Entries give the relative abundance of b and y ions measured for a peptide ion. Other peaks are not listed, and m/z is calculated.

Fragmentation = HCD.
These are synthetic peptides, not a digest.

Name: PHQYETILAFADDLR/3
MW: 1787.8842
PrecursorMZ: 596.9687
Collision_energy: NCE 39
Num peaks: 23
175.119 19 y1
235.119 33 b2
263.624 1 b4 2+
288.203 100 y2
328.145 3 b5 2+
363.178 22 b3
368.685 2 y6 2+
378.669 8 b6 2+
403.230 19 y3
435.211 2 b7 2+
491.753 1 b8 2+
518.257 15 y4
526.241 7 b4
589.294 34 y5
655.283 12 b5
736.362 38 y6
756.331 24 b6
807.400 37 y7
869.415 13 b7
920.484 12 y8
982.499 3 b8
1033.568 1 y9
1053.536 2 b9

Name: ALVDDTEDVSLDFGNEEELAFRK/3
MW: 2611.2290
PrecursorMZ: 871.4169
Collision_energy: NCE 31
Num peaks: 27
147.113 7 y1
185.128 100 b2
284.197 11 b3
303.214 14 y2
450.282 13 y3
521.319 20 y4
634.404 13 y5
670.336 10 y11 2+
727.849 12 y12 2+
763.446 9 y6
784.391 10 y13 2+
827.907 36 y14 2+
877.441 15 y15 2+
892.489 11 y7
934.955 22 y16 2+
999.476 17 y17 2+
1021.531 10 y8
1050.000 21 y18 2+
1107.513 22 y19 2+
1135.574 10 y9
1165.027 39 y20 2+
1192.596 31 y10
1214.561 20 y21 2+
1339.664 32 y11
1454.691 26 y12
1567.775 11 y13
1654.807 21 y14

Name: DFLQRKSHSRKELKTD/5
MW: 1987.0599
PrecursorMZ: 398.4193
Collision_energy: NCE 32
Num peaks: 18
134.045 76 y1
263.103 14 b2
326.186 3 y8 3+
330.677 3 b5 2+
338.182 3 b8 3+
363.187 13 y3
367.208 8 y6 2+
371.872 20 y9 3+
400.883 11 y10 3+
438.240 8 b7 2+
445.259 8 y7 2+
476.271 15 y4
488.775 40 y8 2+
495.615 16 y12 3+
538.301 100 y13 3+
557.304 31 y9 2+
575.995 39 y14 3+
600.820 13 y10 2+

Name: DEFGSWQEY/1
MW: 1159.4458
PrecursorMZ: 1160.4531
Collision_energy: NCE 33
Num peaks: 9
182.081 67 y1
245.077 100 b2
311.124 5 y2
392.145 33 b3
439.182 14 y3
449.167 34 b4
536.199 33 b5
625.262 4 y4
722.278 7 b6

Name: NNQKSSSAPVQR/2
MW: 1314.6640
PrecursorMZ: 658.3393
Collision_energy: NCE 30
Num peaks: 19
175.119 12 y1
229.093 15 b2
303.178 3 y2
357.152 19 b3
480.267 8 y9 2+
485.247 4 b4
499.299 30 y4
544.296 8 y10 2+
570.336 12 y5
572.279 7 b5
601.318 15 y11 2+
657.368 14 y6
659.311 1 b6
744.400 32 y7
817.380 3 b8
831.432 100 y8
959.527 39 y9
1013.501 2 b10
1087.585 8 y10

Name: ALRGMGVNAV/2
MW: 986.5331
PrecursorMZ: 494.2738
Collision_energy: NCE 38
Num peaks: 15
118.086 35 y1
185.128 3 b2
189.123 27 y2
303.166 1 y3
341.230 13 b3
343.194 1 b7 2+
398.251 6 b4
400.216 2 b8 2+
435.734 8 b9 2+
529.292 16 b5
586.313 100 b6
685.381 77 b7
799.424 92 b8
803.419 3 y8
870.461 9 b9

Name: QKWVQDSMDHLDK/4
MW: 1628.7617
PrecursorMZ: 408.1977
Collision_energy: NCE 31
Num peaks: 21
147.113 100 y1
222.124 40 b3 2+
256.645 20 y4 2+
257.161 6 b2
262.140 85 y2
314.158 11 y5 2+
375.224 58 y3
379.679 34 y6 2+
419.189 3 b10 3+
423.195 75 y7 2+
443.240 24 b3
480.708 40 y8 2+
501.242 10 y12 3+
512.283 76 y4
542.309 27 b4
544.737 6 y9 2+
627.310 93 y5
758.350 35 y6
845.382 25 y7
960.409 17 y8
1088.468 4 y9

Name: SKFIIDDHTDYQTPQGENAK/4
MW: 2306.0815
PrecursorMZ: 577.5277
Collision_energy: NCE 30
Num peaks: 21
147.113 4 y1
216.134 30 b2
218.150 2 y2
332.193 8 y3
363.203 13 b3
372.188 94 y7 2+
422.712 5 y8 2+
461.235 3 y4
476.287 12 b4
518.257 49 y5
586.783 32 b10 2+
589.371 3 b5
646.315 21 y6
659.306 3 b17 3+
668.314 26 b11 2+
704.398 3 b6
732.344 28 b12 2+
743.368 100 y7
782.868 11 b13 2+
844.416 3 y8
1172.558 2 b10

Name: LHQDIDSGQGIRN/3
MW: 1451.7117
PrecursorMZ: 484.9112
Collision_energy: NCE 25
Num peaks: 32
133.061 9 y1
201.627 1 y3 2+
230.137 4 y4 2+
247.622 2 b4 2+
251.150 13 b2
289.162 22 y2
294.167 11 y5 2+
304.164 3 b5 2+
322.677 5 y6 2+
361.677 14 b6 2+
366.193 8 y7 2+
379.209 5 b3
402.246 13 y3
405.193 12 b7 2+
423.707 1 y8 2+
433.704 9 b8 2+
459.267 100 y4
494.236 17 b4
497.733 2 b9 2+
526.244 3 b10 2+
587.326 16 y5
601.792 1 y11 2+
607.320 12 b5
644.347 10 y6
660.836 2 b12 2+
722.347 15 b6
731.379 7 y7
809.379 6 b7
846.406 3 y8
866.400 5 b8
994.459 1 b9
1051.480 1 b10

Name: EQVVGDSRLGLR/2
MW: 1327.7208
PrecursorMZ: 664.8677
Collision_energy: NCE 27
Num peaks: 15
175.119 46 y1
258.108 33 b2
351.224 100 y6 2+
357.177 22 b3
456.245 11 b4
458.309 12 y4
486.783 12 y9 2+
536.317 15 y10 2+
600.346 65 y11 2+
628.294 27 b6
701.442 55 y6
871.427 9 b8
873.490 16 y8
1041.532 7 b10
1154.616 18 b11

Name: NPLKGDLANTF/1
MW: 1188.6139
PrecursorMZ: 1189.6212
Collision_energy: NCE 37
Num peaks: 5
212.103 81 b2
325.187 100 b3
510.303 21 b5
625.330 25 b6
865.441 20 y8